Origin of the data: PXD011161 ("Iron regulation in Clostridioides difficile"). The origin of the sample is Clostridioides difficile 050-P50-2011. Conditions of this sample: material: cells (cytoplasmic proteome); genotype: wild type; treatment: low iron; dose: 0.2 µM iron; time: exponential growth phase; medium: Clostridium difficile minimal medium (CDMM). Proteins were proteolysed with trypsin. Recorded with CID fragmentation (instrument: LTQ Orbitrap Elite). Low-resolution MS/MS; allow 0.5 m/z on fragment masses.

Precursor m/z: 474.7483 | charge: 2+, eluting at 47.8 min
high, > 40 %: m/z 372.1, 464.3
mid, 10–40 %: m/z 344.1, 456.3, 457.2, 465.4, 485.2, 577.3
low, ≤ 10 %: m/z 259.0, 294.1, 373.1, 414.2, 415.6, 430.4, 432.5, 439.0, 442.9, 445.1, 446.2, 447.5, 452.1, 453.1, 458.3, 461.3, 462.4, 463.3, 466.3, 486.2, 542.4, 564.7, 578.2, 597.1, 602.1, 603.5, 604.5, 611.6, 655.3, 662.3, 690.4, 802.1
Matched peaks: {"b2": 259.0, "y2": 294.1, "a3": 344.1, "b3": 372.1, "b3 13C": 373.1, "y4-H2O": 446.2, "a4": 457.2, "y4": 464.3, "y4 13C": 465.4, "b4": 485.2, "b4 13C": 486.2, "b5": 542.4, "y5": 577.3, "y5 13C": 578.2, "b6": 655.3, "y6": 690.4}
Best match: (pyro)-QM(ox)IIGIM(ox)K
How sure: 0.99
Calculated mass: 947.4820 Da; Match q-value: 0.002; Neutral mass: 947.482 Da; Stretches of unproven order: Q1-M2, M7-K8